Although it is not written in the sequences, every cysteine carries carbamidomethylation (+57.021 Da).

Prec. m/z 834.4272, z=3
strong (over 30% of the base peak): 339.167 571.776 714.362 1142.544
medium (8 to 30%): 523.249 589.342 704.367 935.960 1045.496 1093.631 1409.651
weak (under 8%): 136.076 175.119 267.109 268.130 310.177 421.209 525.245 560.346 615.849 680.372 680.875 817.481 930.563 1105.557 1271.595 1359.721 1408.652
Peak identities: 175.12 = y(1) +R | 589.34 = y(5) | 704.37 = y(6) +D | 1045.50 = y(9) +PED | 523.25 = y(9)(2+) | 1142.54 = y(10) +P | 571.78 = y(10)(2+) | 1271.60 = y(11) +E | 1408.65 = y(12) +H | 1105.56 = y(19)(2+) | 421.21 = b(3) +KYE | 817.48 = b(7) | 930.56 = b(8) +L | 1093.63 = b(9) +Y | 615.85 = b(10)(2+) +H | 1359.72 = b(11) +E | 680.37 = b(11)(2+) | 267.11 = internal-HE | 136.08 = imm Y | 680.88 = b(11)(2+) M+1
Putative IDs:
1. KYEVLALLYHEPPEDDKASQR (0.99)
Modifications: none; Monoisotopic mass: 2500.2598 Da; Intensity explained: 72%; Bonds covered: 11 of 20; Protein match: Calsequestrin-1 (Casq1, O09165); Position in protein: 63-83; Residues whose order the peaks leave open: K1-Y2, V4-L7, P13-D15, K17-Q20

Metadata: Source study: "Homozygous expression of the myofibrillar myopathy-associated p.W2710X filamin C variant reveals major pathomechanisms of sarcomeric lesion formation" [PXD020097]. Derived from Mus musculus. The sample: material: soleus muscle fiber sarcoplasm, laser-microdissected; extract: tryptic digest. The digestion used trypsin. Measured on Q Exactive.